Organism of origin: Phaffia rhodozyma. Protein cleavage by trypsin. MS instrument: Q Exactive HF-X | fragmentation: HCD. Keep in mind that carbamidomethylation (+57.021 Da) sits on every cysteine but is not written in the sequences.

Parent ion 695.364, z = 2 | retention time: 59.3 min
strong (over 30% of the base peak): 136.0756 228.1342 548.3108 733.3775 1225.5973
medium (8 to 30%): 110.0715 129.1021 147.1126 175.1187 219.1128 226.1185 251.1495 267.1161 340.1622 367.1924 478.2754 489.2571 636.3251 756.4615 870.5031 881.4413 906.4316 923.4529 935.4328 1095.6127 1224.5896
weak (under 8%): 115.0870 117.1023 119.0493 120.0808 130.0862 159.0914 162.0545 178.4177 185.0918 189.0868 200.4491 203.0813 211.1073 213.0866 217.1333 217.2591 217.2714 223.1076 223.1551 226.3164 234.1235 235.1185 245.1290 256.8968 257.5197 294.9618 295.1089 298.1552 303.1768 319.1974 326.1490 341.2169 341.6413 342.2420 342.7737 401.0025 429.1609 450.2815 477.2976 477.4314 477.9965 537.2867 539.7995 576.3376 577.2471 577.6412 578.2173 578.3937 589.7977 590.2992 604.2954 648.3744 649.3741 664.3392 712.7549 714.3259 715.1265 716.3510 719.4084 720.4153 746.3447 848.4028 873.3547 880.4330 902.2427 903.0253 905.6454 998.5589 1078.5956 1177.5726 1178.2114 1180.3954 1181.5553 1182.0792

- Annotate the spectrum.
  129.10 -> y1-H2O | 130.09 -> y1-NH3 | 136.08 -> imm(Y) | 147.11 -> y1 | 267.12 -> a2 | 295.11 -> b2 | 319.20 -> y3 | 340.16 -> internal PQN | 341.22 -> internal NLL | 539.80 -> y10-NH3^2 | 548.31 -> y10^2 | 664.34 -> internal PQNPNL | 756.46 -> y7 | 870.50 -> y8 | 998.56 -> y9 | 1078.60 -> y10-NH3 | 1095.61 -> y10 | 1225.60 -> b11-H2O

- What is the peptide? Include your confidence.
  YMPQNPNLLATK - 99%